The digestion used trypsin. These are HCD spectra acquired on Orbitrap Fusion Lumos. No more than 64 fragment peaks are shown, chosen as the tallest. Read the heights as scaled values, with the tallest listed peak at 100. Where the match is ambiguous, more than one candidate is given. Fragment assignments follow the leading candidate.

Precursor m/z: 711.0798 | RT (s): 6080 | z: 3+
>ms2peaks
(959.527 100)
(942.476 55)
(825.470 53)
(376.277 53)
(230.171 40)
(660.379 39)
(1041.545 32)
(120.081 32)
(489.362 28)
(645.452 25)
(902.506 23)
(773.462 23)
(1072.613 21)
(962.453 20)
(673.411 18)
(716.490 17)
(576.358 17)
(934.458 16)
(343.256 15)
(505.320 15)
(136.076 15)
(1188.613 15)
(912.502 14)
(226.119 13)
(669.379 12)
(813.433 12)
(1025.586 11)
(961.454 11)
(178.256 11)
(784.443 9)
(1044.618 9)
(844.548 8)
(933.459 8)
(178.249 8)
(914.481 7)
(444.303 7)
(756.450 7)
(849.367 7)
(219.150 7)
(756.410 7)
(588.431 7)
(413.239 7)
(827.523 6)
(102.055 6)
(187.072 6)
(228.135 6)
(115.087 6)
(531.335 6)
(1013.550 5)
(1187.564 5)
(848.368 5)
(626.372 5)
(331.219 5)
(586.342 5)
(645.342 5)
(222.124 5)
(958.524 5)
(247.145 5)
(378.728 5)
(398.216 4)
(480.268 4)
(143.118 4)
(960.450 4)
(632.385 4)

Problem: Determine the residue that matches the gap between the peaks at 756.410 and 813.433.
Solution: The gap is 57.023, which matches glycine (G), residue mass 57.021.

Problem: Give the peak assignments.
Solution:
imm E	102.055
imm F	120.081
int(AGV)	228.135
cleaved tag	230.171
b1+	343.256
y1+	376.277
y2+	489.362
y3+	588.431
y4+	645.452
b4+	669.379
y5+	716.490
b5+	756.410
b6+	813.433
y6-NH3+	827.523
y6+	844.548
a7+	914.481
b7+	942.476
a8+	1013.550
b8+	1041.545
b9+	1188.613

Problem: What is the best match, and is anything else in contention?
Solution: [TMT6plex]-LPNDSGEVFVQAGVIK[TMT6plex], 0.99